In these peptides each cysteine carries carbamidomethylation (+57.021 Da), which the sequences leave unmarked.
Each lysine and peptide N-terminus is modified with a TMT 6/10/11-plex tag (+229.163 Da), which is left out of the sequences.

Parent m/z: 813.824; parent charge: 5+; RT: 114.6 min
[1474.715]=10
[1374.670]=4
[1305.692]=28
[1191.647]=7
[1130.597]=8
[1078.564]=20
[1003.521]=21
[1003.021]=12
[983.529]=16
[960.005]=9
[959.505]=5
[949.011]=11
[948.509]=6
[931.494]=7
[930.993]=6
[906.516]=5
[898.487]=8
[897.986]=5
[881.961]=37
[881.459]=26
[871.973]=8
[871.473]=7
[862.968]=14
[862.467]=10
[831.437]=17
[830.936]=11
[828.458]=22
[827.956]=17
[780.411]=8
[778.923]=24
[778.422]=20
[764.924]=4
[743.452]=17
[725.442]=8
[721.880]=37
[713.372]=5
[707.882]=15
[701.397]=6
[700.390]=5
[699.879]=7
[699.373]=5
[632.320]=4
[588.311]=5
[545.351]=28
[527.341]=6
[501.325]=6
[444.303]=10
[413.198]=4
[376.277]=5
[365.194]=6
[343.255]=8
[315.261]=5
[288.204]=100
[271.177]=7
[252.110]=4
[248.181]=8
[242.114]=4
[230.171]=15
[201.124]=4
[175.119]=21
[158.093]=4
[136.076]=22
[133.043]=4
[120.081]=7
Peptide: LTTPTYGDLNHLVSATM[+15.9949]SGVTTCLRFPGQLNADLR
Certainty: 99%
Competing matches: none
Modified residues: oxidation on M17
Elemental formula: C173[13C]4H287N48[15N]O56S2
Calculated mass: 4064.0662 Da
Order not shown by the fragments: P4-T5, G7-D8, A15-M17, L24-R25, P27-Q29, N31-D33
Ions assigned:
175.119 y1
288.204 y2
588.311 y5
701.397 y6
983.529 y9
1130.597 y10
700.390 y12++
780.411 y13++
830.936 y14++
881.459 y15++
930.993 y16++
959.505 y17++
1003.021 y18++
343.255 b1
444.303 b2
545.351 b3
743.452 b5
906.516 b6
1078.564 b8
1191.647 b9
1305.692 b10
721.880 b11++
778.422 b12++
827.956 b13++
871.473 b14++
158.093 y1-NH3
271.177 y2-NH3
527.341 b3-H2O
725.442 b5-H2O
713.372 b11-NH3++
862.467 b14-H2O++
897.986 b15-H2O++
948.509 b16-H2O++
315.261 a1
201.124 int(VT)
252.110 int(NH)
365.194 int(LNH)
120.081 immonium F
133.043 immonium C(cam)
136.076 immonium Y
230.171 tag ion
778.923 b12++ isotope
828.458 b13++ isotope
831.437 y14++ isotope
862.968 b14-H2O++ isotope
871.973 b14++ isotope
881.961 y15++ isotope
898.487 b15-H2O++ isotope
931.494 y16++ isotope
949.011 b16-H2O++ isotope
960.005 y17++ isotope
1003.521 y18++ isotope

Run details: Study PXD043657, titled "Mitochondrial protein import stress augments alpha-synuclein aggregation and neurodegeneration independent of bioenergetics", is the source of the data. Sample origin: Mus musculus. The sample: material: spinal cord, Triton X-100 insoluble fraction; extract: 0.5% Triton X-100 insoluble fraction. The sample was digested using trypsin. Run on Orbitrap Fusion Lumos.